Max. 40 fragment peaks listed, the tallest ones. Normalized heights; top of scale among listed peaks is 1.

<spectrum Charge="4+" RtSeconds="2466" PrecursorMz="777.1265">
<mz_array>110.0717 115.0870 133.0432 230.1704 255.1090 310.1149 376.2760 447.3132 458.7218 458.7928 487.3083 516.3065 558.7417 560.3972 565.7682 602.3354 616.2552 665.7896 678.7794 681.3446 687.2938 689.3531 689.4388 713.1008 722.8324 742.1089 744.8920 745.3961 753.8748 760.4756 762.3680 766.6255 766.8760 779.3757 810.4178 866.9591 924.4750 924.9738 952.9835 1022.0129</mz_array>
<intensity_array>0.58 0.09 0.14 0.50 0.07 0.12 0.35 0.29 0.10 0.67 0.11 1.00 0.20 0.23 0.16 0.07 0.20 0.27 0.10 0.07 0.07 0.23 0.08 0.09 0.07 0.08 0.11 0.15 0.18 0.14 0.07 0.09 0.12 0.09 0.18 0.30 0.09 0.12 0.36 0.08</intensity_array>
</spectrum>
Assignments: 376.2760 = y1 +K[TMT6plex], 602.3354 = y8^2, 810.4178 = y12^2, 713.1008 = y22^4, 487.3083 = y2-NH3, 133.0432 = Imm-C(cam), 230.1704 = whole tag
Peptide matches:
#1 QQC[Carbamidomethyl]LREEQVNNSTVSEAEQEELQK[TMT6plex] - low, 60%

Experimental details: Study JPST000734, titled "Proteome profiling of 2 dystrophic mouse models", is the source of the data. The analysed material came from Mus musculus. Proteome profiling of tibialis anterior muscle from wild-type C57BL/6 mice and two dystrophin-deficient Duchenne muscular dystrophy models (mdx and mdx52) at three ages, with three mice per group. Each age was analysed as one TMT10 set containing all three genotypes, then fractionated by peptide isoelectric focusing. Conditions of this sample: strain: C57BL/6 background; material: tibialis anterior muscle; health: mixed: healthy and Duchenne muscular dystrophy models; multiplexed genotypes: wild type, mdx, mdx52 (3 mice each); fraction: IEF fraction 18. The protein sample was treated with trypsin for digestion. Fragmentation was carried out by HCD, with Q Exactive as the instrument.